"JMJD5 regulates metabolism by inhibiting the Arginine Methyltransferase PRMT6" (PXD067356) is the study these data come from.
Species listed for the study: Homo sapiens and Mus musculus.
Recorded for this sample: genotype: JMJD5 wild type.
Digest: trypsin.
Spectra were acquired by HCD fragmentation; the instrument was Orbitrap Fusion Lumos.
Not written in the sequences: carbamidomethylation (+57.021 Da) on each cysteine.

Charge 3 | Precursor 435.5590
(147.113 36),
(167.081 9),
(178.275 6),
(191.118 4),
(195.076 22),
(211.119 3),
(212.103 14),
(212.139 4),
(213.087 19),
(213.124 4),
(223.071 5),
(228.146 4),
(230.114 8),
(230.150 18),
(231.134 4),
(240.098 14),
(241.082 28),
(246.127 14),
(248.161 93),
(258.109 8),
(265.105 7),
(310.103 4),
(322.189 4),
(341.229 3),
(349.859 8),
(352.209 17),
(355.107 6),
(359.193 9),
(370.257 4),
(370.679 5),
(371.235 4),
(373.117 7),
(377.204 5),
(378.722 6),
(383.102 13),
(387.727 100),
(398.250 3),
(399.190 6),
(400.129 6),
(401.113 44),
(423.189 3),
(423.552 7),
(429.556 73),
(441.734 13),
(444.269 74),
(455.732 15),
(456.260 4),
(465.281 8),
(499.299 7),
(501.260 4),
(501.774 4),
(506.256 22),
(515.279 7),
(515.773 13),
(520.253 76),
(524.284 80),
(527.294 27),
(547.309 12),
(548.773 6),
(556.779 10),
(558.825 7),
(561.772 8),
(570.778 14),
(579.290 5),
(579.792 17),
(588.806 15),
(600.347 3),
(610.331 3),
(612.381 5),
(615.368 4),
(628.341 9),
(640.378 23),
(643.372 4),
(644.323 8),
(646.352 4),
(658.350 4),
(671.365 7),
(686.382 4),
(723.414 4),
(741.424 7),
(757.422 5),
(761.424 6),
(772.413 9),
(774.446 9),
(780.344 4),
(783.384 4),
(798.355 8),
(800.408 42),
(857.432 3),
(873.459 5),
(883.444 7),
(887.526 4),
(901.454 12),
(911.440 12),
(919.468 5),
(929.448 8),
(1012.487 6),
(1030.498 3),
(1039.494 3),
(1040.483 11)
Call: QECLARGLETK (0.99)
Chemical formula: C53H93N17O19S | Calculated monoisotopic mass: 1303.6554 Da | Precursor error: -0.2 ppm | Matched intensity: 64% | Neutral mass: 1303.655 Da | Residues whose order the peaks leave open: G7-L8
Annotation: 147.11 y1, 228.15 internal AR, 230.11 a2, 230.15 y2-H2O, 231.13 y2-NH3, 240.10 b2-H2O, 241.08 b2-NH3, 248.16 y2, 258.11 b2, 341.23 internal LAR, 349.86 y9^3, 352.21 y6^2, 359.19 y3-H2O, 370.68 b6-H2O^2, 377.20 y3, 378.72 y7-H2O^2, 387.73 y7^2, 398.25 internal LARG, 399.19 b7-H2O^2, 400.13 b3-H2O, 401.11 b3-NH3, 429.56 precursor-H2O^3, 444.27 y8^2, 455.73 b8-H2O^2, 456.26 internal RGLE, 501.26 internal CLAR, 515.28 y9-H2O^2, 515.77 y9-NH3^2, 520.25 b9-H2O^2, 524.28 y9^2, 547.31 y5, 570.78 b10-H2O^2, 588.81 y10^2, 686.38 y6-NH3, 757.42 y7-NH3, 774.45 y7, 798.36 b7-NH3, 887.53 y8, 911.44 b8-NH3, 1039.49 b9-H2O, 1040.48 b9-NH3